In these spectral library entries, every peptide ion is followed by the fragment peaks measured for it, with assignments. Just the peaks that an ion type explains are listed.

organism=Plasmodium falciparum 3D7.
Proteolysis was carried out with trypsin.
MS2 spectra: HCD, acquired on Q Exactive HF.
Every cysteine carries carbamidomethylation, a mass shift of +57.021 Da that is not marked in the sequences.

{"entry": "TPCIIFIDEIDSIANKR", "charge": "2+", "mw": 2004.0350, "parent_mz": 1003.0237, "x": [171.111, 175.118, 199.106, 258.089, 341.126, 359.137, 371.173, 444.227, 472.220, 585.304, 631.322, 671.380, 688.408, 1045.561, 1160.587, 1273.670, 1420.744, 1533.824], "RelativeIntensity": [10, 21, 9, 32, 8, 34, 45, 25, 56, 20, 8, 6, 54, 35, 69, 55, 100, 68], "ann": ["a2", "y1", "b2", "PC internal", "b3-18", "b3", "PCI internal", "a4", "b4", "b5", "PCIIF internal", "y6-17", "y6", "y9", "y10", "y11", "y12", "y13"]}
ID confidence: almost certain, 99%